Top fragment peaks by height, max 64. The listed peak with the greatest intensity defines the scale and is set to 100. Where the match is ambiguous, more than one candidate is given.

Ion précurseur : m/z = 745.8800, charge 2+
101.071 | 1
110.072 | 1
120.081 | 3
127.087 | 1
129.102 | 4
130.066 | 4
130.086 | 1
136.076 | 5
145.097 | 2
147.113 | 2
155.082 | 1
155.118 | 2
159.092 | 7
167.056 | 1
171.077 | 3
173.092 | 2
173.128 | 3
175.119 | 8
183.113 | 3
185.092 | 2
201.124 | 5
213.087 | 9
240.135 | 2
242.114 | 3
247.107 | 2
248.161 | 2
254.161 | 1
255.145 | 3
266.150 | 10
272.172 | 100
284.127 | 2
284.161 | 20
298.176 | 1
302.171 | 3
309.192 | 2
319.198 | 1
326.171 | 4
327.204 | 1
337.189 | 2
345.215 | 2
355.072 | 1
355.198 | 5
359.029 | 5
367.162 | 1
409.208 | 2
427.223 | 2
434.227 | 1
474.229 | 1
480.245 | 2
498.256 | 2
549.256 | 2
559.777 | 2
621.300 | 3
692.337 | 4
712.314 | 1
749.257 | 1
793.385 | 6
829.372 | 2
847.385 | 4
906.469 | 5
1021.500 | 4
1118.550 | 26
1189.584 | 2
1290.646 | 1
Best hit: LSTAPDLTAFSDPR, very strong, 99%
Mods: none
Theoretical neutral mass: 1489.7413 Da
Precursor error: +2.8 ppm
Backbone bonds with an ion: 11 of 13
Measured neutral mass: 1489.745 Da
Residues the ladder does not order: L1-S2, S11-D12
Ion assignments:
- y2+, 272.172
- y10+, 1118.550
- b3-H2O+, 284.161
- int PD, 213.087
- y1+, 175.119
- y7+, 793.385
- y8+, 906.469
- b4-H2O+, 355.198
- b2+, 201.124
- int PDL, 326.171
- y6+, 692.337
- y9+, 1021.500
- y2-NH3+, 255.145
- b3+, 302.171
- a2+, 173.128
- immonium F, 120.081
- b2-H2O+, 183.113
- y5+, 621.300
- y11+, 1189.584
- int PDLTA, 498.256
- y10++, 559.777
- int TA, 173.092
- int TA-CO, 145.097
- int PD-CO, 185.092
- int APD, 284.127
- y4+, 474.229
- int TA-H2O, 155.082
- y12+, 1290.646
- y2-H2O+, 254.161

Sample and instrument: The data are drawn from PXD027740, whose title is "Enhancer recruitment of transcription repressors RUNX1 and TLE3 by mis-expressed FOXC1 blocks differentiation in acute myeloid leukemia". The biological material was derived from Homo sapiens. Experimental condition: strain: Fujioka; material: cultured cells, crosslinked nuclear lysate; clinical group: acute myeloid leukemia; treatment: FOXC1 antibody pull-down; extract: RIME immunoprecipitate. The protein sample was treated with trypsin for digestion. The instrument was Q Exactive, and the fragmentation method was HCD.